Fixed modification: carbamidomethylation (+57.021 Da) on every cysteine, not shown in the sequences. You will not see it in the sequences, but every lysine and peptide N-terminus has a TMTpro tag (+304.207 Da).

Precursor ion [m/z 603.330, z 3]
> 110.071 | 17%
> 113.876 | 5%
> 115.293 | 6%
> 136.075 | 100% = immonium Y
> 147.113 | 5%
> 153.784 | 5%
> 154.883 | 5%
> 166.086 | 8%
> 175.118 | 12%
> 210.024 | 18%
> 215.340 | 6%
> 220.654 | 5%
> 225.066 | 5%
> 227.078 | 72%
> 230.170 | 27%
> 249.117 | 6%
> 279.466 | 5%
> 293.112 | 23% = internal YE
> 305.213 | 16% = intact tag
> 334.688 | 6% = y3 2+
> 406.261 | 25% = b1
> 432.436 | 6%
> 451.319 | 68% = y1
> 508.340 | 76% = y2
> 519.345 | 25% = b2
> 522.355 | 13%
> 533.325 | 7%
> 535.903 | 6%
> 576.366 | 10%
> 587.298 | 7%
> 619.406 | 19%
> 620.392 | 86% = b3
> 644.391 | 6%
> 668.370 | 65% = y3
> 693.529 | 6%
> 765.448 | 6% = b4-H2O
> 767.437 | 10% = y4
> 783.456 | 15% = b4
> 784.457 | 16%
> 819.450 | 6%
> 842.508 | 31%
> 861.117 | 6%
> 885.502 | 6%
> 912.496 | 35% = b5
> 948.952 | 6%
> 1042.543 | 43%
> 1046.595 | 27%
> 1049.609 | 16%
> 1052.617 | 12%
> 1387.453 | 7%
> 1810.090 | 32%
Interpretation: TITYEEVCGK (confidence 99%)
Modified residues: only the fixed ones
Theoretical neutral mass: 1806.9683 Da
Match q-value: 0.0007

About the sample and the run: Proteolysis was carried out with trypsin. Spectra were acquired on Orbitrap Exploris 480. Fragment m/z values are singly charged equivalents where a charge could be assigned, and as recorded otherwise.